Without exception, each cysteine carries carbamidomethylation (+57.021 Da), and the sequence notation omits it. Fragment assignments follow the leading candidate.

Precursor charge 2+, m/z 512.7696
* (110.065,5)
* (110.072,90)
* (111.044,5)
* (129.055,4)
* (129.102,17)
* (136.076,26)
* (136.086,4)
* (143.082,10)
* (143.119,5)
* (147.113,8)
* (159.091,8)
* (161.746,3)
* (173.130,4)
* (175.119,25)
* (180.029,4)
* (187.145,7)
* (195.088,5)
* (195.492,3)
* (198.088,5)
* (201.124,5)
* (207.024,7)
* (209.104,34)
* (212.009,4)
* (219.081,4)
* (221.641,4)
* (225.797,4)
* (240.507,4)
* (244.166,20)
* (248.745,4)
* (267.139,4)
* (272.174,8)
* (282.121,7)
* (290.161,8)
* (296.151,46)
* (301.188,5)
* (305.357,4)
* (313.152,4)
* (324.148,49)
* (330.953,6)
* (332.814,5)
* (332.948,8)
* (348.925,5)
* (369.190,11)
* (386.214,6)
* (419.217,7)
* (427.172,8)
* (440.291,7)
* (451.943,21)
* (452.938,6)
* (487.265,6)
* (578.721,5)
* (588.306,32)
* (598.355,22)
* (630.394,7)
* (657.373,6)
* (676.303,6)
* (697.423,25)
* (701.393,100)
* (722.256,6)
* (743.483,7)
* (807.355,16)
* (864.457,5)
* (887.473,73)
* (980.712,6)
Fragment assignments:
175.119	y1 +R
386.214	y3 +PN
487.265	y4 +T
588.306	y5 +T
701.393	y6 +I
887.473	y7 +W
324.148	b2 +HW
369.190	y3-NH3
419.217	b3-H2O
296.151	a2
313.152	int. TPN
110.072	imm H
159.091	imm W
Sequence: HWITTPNR
Est. probability: 99%
Share of listed intensity explained: 52% | Bonds covered: 6 of 7 | Order taken from the database: P6-N7

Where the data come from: Species of origin: Homo sapiens. Ions fragmented via HCD.